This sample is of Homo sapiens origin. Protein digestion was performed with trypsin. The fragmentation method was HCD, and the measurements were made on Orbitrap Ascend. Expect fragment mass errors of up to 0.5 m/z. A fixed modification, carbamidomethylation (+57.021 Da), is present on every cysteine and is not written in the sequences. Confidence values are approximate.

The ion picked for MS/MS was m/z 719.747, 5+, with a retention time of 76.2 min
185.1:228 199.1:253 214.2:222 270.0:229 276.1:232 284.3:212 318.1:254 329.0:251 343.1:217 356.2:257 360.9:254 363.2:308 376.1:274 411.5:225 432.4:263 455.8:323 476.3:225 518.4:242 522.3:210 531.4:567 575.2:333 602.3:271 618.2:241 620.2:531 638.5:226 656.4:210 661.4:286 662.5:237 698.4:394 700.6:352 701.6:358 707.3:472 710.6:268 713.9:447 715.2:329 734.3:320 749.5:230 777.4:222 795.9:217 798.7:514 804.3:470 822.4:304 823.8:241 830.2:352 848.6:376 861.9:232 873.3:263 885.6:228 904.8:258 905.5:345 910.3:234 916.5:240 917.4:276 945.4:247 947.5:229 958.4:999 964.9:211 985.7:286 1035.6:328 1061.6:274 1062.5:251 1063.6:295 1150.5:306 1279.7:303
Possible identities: {"FQSSAVMALQEACEAYLVGLFEDTNLCAIHAK[+8.0142]": "good, 90%"}
Modifications: a heavy SILAC label on K32 | Explained intensity: 32% | Protein: Histone H3.1 (H3C1, P68431) | Position in protein: 85-116 | Order not shown by the fragments: F1-Q2, S3-V6, M7-A8, L9-Q10, E11-Y16, V18-L20, T24-L26, C27-A28, I29-K32
Peak identities:
- 476.3: y4
- 707.3: y6
- 1035.6: y9
- 518.4: y9^2
- 1150.5: y10
- 1279.7: y11
- 713.9: y12^2
- 848.6: y15^2
- 904.8: y16^2
- 276.1: b2
- 620.2: b6
- 822.4: b8
- 1063.6: b10
- 916.5: y8-18
- 602.3: b6-18
- 734.3: b7-17
- 804.3: b8-18
- 363.2: y3 or b3
- 917.4: b9-18 or y8-17